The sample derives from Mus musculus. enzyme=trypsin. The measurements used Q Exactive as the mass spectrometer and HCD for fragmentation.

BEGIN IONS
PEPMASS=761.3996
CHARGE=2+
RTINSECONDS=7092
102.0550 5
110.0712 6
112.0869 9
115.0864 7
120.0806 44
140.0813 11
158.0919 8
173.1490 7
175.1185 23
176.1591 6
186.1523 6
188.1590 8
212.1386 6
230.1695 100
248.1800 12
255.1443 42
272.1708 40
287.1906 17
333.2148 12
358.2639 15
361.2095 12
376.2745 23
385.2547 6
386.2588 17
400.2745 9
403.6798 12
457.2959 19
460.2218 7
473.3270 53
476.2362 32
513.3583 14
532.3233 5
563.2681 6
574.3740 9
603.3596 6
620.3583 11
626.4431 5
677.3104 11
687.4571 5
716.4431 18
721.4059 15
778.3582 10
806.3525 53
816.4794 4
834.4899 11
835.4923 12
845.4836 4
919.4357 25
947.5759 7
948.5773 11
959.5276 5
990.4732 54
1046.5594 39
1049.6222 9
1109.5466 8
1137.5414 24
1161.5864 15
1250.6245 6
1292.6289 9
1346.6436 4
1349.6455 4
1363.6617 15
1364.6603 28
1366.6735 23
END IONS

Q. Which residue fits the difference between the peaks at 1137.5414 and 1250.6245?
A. The gap amounts to 113.0831; the matching residue is leucine or isoleucine (L/I) at residue mass 113.0841.

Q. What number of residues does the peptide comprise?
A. 11 residues in total.

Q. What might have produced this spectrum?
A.
#1 (tmt)-MDSNELAFIPR: 0.99

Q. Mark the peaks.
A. 102.0550 E immonium, 112.0869 R-17 immonium, 120.0806 F immonium, 158.0919 y1-17, 175.1185 y1, 230.1695 whole tag, 255.1443 y2-17, 272.1708 y2, 333.2148 a1, 361.2095 b1, 385.2547 y3, 476.2362 b2, 532.3233 y4, 563.2681 b3, 603.3596 y5, 677.3104 b4, 716.4431 y6, 778.3582 a5, 806.3525 b5, 845.4836 y7, 919.4357 b6, 959.5276 y8, 990.4732 b7, 1046.5594 y9, 1109.5466 a8, 1137.5414 b8, 1161.5864 y10, 1250.6245 b9

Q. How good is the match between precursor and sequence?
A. The error is -0.9 ppm relative to the theoretical m/z of 761.4003.

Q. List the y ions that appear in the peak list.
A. y1, y2, y3, y4, y5, y6, y7, y8, y9 and y10.

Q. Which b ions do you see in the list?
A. b1, b2, b3, b4, b5, b6, b7, b8 and b9.

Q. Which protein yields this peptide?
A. Immunoglobulin superfamily containing leucine-rich repeat protein (Islr, Q6GU68), residues 129 to 139.